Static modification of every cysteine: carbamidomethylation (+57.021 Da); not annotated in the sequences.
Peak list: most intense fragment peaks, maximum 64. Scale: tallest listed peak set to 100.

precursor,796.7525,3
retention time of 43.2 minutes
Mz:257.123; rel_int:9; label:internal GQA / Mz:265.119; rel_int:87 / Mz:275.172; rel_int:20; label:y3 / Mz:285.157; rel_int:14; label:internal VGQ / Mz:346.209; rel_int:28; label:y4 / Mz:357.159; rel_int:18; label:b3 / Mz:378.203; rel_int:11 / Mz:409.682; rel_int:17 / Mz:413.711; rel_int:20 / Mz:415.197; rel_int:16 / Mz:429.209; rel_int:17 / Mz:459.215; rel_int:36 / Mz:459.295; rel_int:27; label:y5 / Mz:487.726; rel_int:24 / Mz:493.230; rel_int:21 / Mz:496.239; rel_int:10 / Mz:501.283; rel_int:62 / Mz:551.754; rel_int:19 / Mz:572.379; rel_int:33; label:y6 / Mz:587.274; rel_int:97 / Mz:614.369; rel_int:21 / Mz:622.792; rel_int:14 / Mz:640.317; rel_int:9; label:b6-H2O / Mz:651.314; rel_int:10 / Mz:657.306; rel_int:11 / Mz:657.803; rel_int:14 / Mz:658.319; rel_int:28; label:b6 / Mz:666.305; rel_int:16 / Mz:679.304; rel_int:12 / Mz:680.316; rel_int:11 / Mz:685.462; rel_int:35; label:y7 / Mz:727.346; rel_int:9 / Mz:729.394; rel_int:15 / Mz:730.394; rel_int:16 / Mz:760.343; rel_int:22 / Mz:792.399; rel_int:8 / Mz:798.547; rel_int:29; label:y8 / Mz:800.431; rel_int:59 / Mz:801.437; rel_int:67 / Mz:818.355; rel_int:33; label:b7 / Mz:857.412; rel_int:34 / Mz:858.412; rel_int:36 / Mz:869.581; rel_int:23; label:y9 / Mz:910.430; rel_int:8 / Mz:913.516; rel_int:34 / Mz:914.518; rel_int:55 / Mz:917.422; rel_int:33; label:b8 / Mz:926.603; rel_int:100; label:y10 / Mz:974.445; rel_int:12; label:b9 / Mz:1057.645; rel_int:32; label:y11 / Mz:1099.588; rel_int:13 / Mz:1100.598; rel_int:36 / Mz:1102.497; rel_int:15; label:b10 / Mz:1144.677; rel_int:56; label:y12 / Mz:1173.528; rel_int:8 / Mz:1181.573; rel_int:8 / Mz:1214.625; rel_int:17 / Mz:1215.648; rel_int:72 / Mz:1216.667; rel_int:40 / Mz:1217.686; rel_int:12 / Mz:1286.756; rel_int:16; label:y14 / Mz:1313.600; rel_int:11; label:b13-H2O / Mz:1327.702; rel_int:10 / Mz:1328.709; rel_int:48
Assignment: CPVSTICVGQAASMGALLLLAGAK (0.95)
Modified residues: only the fixed ones | Explained intensity: 33% | Source protein: ATP-dependent Clp protease proteolytic subunit 2 (clpP2, O30612) | Protein's organism: Myxococcus xanthus | Precursor neutral mass: 2387.236 Da | Order taken from the database: C1-V3, S4-I6, G22-K24

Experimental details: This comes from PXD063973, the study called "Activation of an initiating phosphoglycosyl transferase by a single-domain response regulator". The sample originates from Myxococcus xanthus DK 1622. Protease for the digest: trypsin. The peptide ions were fragmented by HCD; the mass spectrometer was Orbitrap Exploris 480.